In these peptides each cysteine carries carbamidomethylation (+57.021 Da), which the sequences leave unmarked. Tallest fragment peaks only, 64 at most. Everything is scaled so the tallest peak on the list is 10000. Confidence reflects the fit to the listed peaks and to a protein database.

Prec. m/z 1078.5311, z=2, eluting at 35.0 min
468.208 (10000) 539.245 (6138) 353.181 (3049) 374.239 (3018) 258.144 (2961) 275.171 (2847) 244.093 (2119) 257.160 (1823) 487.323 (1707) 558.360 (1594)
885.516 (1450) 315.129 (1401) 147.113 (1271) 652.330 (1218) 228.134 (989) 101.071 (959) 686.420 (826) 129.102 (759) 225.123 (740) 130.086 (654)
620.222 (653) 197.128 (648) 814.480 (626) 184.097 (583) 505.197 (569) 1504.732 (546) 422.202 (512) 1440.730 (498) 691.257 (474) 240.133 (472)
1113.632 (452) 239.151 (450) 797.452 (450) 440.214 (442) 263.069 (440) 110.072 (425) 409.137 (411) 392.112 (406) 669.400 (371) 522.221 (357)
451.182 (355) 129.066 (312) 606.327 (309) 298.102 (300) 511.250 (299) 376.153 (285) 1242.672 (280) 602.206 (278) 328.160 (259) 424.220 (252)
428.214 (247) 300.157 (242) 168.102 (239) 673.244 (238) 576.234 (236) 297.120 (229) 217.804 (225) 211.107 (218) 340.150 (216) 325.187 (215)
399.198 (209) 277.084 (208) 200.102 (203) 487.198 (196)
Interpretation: [-17.0265]-QIQDAIDM[+15.9949]EK[+100.0160]AQQALVQK (prob. 99%)
Modified residues: cyclisation to pyroglutamate on the N-terminus, oxidation on M8 and succinylation on K10; Chemical formula: C91H150N24O34S; Monoisotopic mass: 2155.0467 Da; Explained intensity: 89%; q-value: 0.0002; Precursor neutral mass: 2155.048 Da; Order not shown by the fragments: Q1-I2, D7-M8
Annotation: b4 (468.208); b5 (539.245); b3 (353.181); y3 (374.239); y2-17 (258.144); y2 (275.171); internal QD (244.093); y2-18 (257.160); y4 (487.323); y5 (558.360); y8 (885.516); internal QDA (315.129); y1 (147.113); b6 (652.330); internal VQ (228.134); imm. Q (101.071); y6 (686.420); y1-18 (129.102); b2 (225.123); y1-17 (130.086); internal DM[+15.9949]EK[+100.0160] (620.222); a2 (197.128); y7 (814.480); internal M[+15.9949]EK[+100.0160] (505.197); y12 (1504.732); y12-64 (1440.730); y9 (1113.632); y7-17 (797.452); a4 (440.214); internal DM[+15.9949] (263.069); internal DM[+15.9949]E (392.112); b5-17 (522.221); b4-17 (451.182); a5 (511.250); internal IDM[+15.9949] (376.153); y10 (1242.672); internal AQQ (328.160); internal K[+100.0160]AQ (428.214); internal K[+100.0160]A (300.157); internal M[+15.9949]EK[+100.0160]A (576.234); a3 (325.187); internal AQQA (399.198); internal M[+15.9949]E (277.084); internal AQ (200.102)

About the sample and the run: The sample was taken from Mus musculus. Brain tissue lysed in urea buffer with nicotinamide and trichostatin A, trypsin-digested, succinyllysine peptides enriched with antibody beads, C18 ZipTip desalting; EASY-nLC 1200 reverse-phase gradient, Q Exactive HF(-X) data-dependent HCD, label-free quantification. Recorded for this sample: strain: C57BL/6; material: brain tissue; treatment: sham (saline injection); time: 3 days after surgery; extract: succinyllysine-enriched peptides. Protein cleavage by trypsin. Mass spectrometer: Q Exactive HF. Fragmentation method: HCD.